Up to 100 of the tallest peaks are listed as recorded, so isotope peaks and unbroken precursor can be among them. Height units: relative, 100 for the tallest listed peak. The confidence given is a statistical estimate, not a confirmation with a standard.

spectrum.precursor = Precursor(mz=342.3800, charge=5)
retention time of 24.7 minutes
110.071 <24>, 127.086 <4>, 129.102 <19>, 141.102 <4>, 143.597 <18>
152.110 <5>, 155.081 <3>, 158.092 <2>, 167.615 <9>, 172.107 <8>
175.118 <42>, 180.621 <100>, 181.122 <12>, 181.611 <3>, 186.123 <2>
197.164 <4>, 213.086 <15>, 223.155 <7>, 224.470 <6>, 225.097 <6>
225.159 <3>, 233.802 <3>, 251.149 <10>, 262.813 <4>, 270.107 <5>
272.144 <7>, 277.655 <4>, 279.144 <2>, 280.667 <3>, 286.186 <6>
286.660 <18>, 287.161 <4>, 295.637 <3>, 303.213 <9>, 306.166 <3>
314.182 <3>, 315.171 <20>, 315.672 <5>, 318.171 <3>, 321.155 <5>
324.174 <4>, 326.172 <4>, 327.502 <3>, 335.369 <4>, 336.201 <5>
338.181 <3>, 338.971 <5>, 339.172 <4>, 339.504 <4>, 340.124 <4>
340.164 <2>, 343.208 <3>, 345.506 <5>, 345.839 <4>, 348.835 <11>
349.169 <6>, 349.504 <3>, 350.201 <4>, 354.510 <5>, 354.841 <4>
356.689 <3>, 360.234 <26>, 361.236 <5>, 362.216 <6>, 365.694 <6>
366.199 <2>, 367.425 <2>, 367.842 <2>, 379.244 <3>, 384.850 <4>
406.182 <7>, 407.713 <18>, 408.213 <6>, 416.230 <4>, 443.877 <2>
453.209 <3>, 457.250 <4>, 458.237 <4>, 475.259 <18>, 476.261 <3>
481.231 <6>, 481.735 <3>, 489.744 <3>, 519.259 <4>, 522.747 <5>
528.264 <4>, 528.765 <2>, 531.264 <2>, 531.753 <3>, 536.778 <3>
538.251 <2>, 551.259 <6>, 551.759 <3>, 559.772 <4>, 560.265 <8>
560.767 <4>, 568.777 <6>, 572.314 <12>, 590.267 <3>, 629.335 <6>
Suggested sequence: KLHISHDM[Oxidation]TGPDGKR (0.90)
Elemental formula: C71H118N24O23S | Precursor error: +6.6 ppm | Share of listed intensity explained: 75% | Cleavages seen: 10 of 14 | From protein: Homeobox protein Hox-B5 (HOXB5, P09067) | Protein positions: 182-196 | Protein's organism: Homo sapiens | Observed mass: 1706.864 Da | Order taken from the database: K1-H3, S5-D7
Labelled peaks:
imm. H: 110.071
b3+++: 127.086
y2-NH3++: 143.597
y2++: 152.110
internal GP: 155.081
y1-NH3: 158.092
y3-NH3++: 172.107
y1: 175.118
y3++: 180.621
y3++ isotope: 181.122
b3-NH3++: 181.611
internal GK: 186.123
internal PD: 213.086
internal LH-CO: 223.155
internal SH: 225.097
b2-NH3: 225.159
internal LH: 251.149
internal GPD: 270.107
y5-H2O++: 277.655
y2-NH3: 286.186
y5++: 286.660
y5++ isotope: 287.161
y2: 303.213
y6-H2O++: 306.166
y6++: 315.171
y6++ isotope: 315.672
internal HIS: 338.181
p-NH3^5: 338.971
p-NH3^5 isotope: 339.172
internal SHD: 340.124
b6-NH3++: 350.201
y7-H2O++: 356.689
y3: 360.234
y3 isotope: 361.236
b3-NH3: 362.216
y7++: 365.694
y7++ isotope: 366.199
b3: 379.244
y11+++: 406.182
b7-NH3++: 407.713
b7-NH3++ isotope: 408.213
b7++: 416.230
y12+++: 443.877
internal ISHD: 453.209
y4-H2O: 457.250
y4-NH3: 458.237
y4: 475.259
y4 isotope: 476.261
b8-NH3++: 481.231
b8-NH3++ isotope: 481.735
b8++: 489.744
b9-H2O++: 531.264
b9-NH3++: 531.753
b10-H2O++: 559.772
b10-NH3++: 560.265
b10-NH3++ isotope: 560.767
b10++: 568.777
y5: 572.314
y6: 629.335

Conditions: Species sampled: Homo sapiens. The proteins had been digested by trypsin. The technique used to fragment the peptides was HCD.